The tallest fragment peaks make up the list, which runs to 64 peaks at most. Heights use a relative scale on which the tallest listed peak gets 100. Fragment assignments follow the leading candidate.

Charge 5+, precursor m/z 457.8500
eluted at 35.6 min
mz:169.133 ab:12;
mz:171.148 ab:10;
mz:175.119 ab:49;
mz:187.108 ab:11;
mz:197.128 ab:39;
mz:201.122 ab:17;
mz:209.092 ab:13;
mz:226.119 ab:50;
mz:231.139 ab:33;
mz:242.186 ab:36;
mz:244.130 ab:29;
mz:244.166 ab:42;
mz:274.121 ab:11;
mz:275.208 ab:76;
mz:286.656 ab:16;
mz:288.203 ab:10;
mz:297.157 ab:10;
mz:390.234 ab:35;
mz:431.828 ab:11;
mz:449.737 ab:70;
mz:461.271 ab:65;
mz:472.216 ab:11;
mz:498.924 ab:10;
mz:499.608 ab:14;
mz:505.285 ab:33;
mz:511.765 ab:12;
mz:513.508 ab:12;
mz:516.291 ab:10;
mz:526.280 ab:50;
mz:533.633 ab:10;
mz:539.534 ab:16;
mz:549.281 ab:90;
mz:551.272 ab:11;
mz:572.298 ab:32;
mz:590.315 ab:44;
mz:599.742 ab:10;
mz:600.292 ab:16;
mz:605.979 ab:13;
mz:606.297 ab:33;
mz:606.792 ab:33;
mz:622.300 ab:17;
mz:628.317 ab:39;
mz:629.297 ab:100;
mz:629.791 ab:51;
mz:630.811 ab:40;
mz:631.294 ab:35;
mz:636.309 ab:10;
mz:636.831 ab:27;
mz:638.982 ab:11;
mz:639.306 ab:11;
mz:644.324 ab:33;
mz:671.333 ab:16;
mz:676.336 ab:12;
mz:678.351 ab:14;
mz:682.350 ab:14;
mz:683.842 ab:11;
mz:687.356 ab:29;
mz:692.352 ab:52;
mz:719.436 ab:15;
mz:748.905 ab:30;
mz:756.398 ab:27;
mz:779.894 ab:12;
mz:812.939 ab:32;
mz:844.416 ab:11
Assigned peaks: y2 at 275.208, y3 at 390.234, y4 at 461.271, y4 2+ at 231.139, y5 at 590.315, y11 2+ at 630.811, y12 2+ at 687.356, y14 2+ at 779.894, y15 2+ at 844.416, y16 3+ at 605.979, y17 3+ at 644.324, b2 at 242.186, b13 2+ at 748.905, b13 3+ at 499.608, b14 2+ at 812.939, y3-NH3 2+ at 187.108, y5-H2O at 572.298, y5-H2O 2+ at 286.656, y11-NH3 2+ at 622.300, y12-H2O 2+ at 678.351, b3-H2O 2+ at 169.133, internal DRAE at 472.216
Best hit: LKLDKENAIDRAEQAEADKK
Assignment confidence: 0.50
Alternative assignments: LKLDKENALDRAEQAEADKK (0.50)
Neutral mass: 2284.214 Da

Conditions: organism=Homo sapiens. Experimental condition: material: saphenous vein tissue; clinical group: varicose vein; extract: 4 M guanidine hydrochloride extract. The peptide ions were fragmented by HCD.